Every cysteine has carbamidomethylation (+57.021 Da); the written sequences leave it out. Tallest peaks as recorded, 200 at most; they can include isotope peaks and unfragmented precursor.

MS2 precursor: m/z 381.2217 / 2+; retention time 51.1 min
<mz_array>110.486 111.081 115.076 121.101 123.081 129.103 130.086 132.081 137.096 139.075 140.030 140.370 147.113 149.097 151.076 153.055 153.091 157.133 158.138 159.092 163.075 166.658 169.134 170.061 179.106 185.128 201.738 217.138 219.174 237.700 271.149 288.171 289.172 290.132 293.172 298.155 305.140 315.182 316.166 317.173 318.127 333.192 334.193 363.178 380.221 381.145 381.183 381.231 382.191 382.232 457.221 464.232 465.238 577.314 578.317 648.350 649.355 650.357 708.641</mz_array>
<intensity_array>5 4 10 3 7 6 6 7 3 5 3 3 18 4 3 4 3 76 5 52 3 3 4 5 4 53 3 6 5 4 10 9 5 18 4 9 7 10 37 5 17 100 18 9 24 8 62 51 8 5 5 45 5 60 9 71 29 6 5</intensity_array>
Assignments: 147.113 (y1), 333.192 (y2), 464.232 (y3), 577.314 (y4), 648.350 (y5), 185.128 (b2), 129.103 (y1-H2O), 130.086 (y1-NH3), 315.182 (y2-H2O), 316.166 (y2-NH3), 157.133 (a2), 290.132 (int MW-CO), 318.127 (int MW), 159.092 (imm. W), 158.138 (a2 M+1), 317.173 (y2-NH3 M+1), 334.193 (y2 M+1), 465.238 (y3 M+1), 578.317 (y4 M+1), 649.355 (y5 M+1), 650.357 (y5 M+2)
Best hit: IALMWK
Match confidence: 99%
Modified residues: none; Elemental formula: C37H60N8O7S; Intensity explained: 67%; Bonds covered: 5 of 5; From protein: Lactosylceramide 4-alpha-galactosyltransferase (A4GALT, Q9NPC4); Species: Homo sapiens; Order not shown by the fragments: none

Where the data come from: Source species: Homo sapiens. Protease used: trypsin. The data were collected using HCD fragmentation.